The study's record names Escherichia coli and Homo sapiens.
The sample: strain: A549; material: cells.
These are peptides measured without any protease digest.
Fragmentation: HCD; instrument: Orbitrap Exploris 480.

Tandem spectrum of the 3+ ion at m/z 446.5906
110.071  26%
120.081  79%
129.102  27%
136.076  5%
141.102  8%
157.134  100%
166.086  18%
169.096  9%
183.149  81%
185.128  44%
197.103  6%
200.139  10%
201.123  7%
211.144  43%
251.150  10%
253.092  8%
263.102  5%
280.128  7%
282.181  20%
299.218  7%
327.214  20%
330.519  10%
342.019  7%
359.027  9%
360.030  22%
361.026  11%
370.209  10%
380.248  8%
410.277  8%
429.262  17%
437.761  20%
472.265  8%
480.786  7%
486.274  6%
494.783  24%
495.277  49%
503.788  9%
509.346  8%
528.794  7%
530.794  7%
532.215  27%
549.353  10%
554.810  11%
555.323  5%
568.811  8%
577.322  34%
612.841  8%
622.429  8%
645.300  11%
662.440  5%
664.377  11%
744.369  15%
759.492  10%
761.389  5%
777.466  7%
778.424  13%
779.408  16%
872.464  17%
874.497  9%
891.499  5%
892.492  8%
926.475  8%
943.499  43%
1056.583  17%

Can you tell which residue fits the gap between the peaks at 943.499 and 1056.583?
They sit 113.084 apart, and that matches leucine or isoleucine (L/I) (residue mass 113.084).

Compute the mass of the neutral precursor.
Neutral mass: 1336.750 Da; formula: (m/z − 1.00728) × 3.

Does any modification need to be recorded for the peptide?
No, nothing to report.

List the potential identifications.
LAPLAKVIHDNF
How sure: firm
Not ruled out: none close

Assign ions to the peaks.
[(166.086, "y1"), (280.128, "y2"), (532.215, "y4"), (645.300, "y5"), (744.369, "y6"), (872.464, "y7"), (943.499, "y8"), (1056.583, "y9"), (528.794, "y9²⁺"), (577.322, "y10²⁺"), (612.841, "y11²⁺"), (185.128, "b2"), (282.181, "b3"), (263.102, "y2-NH3"), (926.475, "y8-NH3"), (568.811, "y10-NH3²⁺"), (157.134, "a2"), (141.102, "AP-CO internal"), (169.096, "AP internal"), (183.149, "PL-CO internal"), (200.139, "AK internal"), (211.144, "PL internal"), (251.150, "IH internal"), (253.092, "HD internal"), (410.277, "PLAK internal"), (509.346, "PLAKV internal"), (622.429, "PLAKVI internal"), (110.071, "H immonium"), (120.081, "F immonium")]

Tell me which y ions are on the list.
y1, y2, y4, y5, y6, y7, y8, y9, y10 and y11.

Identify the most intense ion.
m/z 157.134, ion a2, the first 2 residues (LA), charge 1+, minus CO.